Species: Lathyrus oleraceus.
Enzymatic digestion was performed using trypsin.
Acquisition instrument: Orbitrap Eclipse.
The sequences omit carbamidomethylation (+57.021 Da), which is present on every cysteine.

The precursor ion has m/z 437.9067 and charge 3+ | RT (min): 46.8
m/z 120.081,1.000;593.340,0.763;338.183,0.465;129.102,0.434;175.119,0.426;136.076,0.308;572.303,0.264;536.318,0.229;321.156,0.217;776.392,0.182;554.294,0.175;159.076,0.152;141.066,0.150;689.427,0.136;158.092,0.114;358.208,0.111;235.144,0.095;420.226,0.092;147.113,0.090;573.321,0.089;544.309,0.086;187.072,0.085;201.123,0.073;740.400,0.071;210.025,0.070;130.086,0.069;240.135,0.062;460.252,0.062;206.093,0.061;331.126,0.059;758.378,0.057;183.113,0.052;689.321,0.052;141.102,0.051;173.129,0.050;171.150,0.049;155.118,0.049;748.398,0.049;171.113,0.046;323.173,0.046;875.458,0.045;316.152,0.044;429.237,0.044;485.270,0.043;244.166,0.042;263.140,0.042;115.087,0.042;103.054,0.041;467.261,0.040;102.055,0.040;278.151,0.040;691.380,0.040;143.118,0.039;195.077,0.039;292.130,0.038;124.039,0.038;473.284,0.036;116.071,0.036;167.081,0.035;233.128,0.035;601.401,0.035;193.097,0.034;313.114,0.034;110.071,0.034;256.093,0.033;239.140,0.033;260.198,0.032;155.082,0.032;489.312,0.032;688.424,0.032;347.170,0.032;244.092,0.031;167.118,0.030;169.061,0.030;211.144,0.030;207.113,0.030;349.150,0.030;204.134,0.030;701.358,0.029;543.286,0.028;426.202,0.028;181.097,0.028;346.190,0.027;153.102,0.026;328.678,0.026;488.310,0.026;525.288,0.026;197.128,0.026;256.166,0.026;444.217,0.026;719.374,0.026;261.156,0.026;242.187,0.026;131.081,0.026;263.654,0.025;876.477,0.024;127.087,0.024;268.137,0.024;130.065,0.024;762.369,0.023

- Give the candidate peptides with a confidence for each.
  KLGEGSFGVVYR
Match probability: 99%

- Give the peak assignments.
  175.119 y1+ | 338.183 y2+ | 536.318 y4+ | 593.340 y5+ | 740.400 y6+ | 242.187 b2+ | 485.270 b5+ | 572.303 b6+ | 719.374 b7+ | 776.392 b8+ | 875.458 b9+ | 158.092 y1-NH3+ | 321.156 y2-NH3+ | 420.226 y3-NH3+ | 141.102 b3-H2O++ | 467.261 b5-H2O+ | 554.294 b6-H2O+ | 701.358 b7-H2O+ | 758.378 b8-H2O+ | 544.309 a6+ | 691.380 a7+ | 748.398 a8+ | 143.118 int(LG-CO) | 159.076 int(GE-CO) | 169.061 int(GE-H2O) | 171.113 int(LG) | 187.072 int(GE) | 235.144 int(VY-CO) | 244.092 int(GEG) | 256.166 int(GVV) | 263.140 int(VY) | 292.130 int(GSF) | 331.126 int(GEGS) | 349.150 int(GSFG) | 102.055 imm(E) | 120.081 imm(F) | 136.076 imm(Y)